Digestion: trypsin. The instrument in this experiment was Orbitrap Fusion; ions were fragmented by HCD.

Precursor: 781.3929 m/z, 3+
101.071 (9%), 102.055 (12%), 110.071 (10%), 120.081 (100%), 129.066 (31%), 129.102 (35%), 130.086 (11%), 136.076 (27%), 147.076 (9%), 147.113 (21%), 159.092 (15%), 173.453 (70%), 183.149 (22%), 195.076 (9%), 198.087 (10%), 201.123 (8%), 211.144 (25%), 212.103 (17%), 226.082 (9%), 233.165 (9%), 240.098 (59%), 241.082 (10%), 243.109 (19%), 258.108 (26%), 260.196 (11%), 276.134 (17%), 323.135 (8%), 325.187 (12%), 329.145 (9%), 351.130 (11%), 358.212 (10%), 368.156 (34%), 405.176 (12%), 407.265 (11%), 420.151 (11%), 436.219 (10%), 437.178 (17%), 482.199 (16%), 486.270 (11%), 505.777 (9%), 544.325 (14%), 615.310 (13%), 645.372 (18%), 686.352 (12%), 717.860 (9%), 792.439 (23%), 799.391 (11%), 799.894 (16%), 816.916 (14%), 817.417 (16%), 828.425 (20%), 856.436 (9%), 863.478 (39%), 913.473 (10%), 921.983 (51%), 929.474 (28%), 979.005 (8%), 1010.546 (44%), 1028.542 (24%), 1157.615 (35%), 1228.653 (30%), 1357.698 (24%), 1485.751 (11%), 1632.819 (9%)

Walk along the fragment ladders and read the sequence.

The precursor is at m/z 781.3929, its charge is 3+, and its neutral mass is 2341.157 Da.

y fragments, read from the C-terminus, starting with one water and one proton (19.018):
y1 147.113: +128.095 = K
y2 260.196: +113.083 = L/I
y3 407.265: +147.069 = F
y4 544.325: +137.060 = H
y5 645.372: +101.047 = T
y6 792.439: +147.067 = F
y7 863.478: +71.039 = A
y8 1010.546: +147.068 = F
y9 1157.615: +147.069 = F
y10 1228.653: +71.038 = A
y11 1357.698: +129.045 = E
y12 1485.751: +128.053 = Q
y13 1632.819: +147.068 = F
Going from the last y ion to the whole peptide (MH+): 709.35 = residues left unassigned

From these steps alone: [709.35]FQEAFFAFTHFLK. Each L may be isoleucine.

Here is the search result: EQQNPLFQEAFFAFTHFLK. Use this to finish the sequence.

709.35 Da is EQQNPL, whose residues add up to 709.340.
The whole peptide comes to 2341.153 Da, against 2341.157 measured.

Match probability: 0.99
Labelled peaks:
imm(Q): 101.07
a_1+: 102.06
imm(H): 110.07
imm(F): 120.08
y_1-H2O+: 129.10
y_1-NH3+: 130.09
y_1+: 147.11
internal-PL-CO: 183.15
internal-PL: 211.14
internal-NP: 212.10
b_2-H2O+: 240.10
b_2-NH3+: 241.08
internal-QN: 243.11
b_2+: 258.11
y_2+: 260.20
internal-FQ: 276.13
internal-NPL: 325.19
internal-QEA: 329.15
internal-PLF: 358.21
b_3-H2O+: 368.16
internal-FQE: 405.18
y_3+: 407.27
b_4-H2O+: 482.20
internal-PLFQ: 486.27
y_8++: 505.78
y_4+: 544.33
internal-PLFQE: 615.31
y_5+: 645.37
internal-PLFQEA: 686.35
y_6+: 792.44
y_13++: 816.92
y_13++ isotope: 817.42
y_7+: 863.48
y_15-NH3++: 913.47
y_15++: 921.98
y_16++: 979.01
y_8+: 1010.55
y_9+: 1157.62
y_10+: 1228.65
y_11+: 1357.70
y_12+: 1485.75
y_13+: 1632.82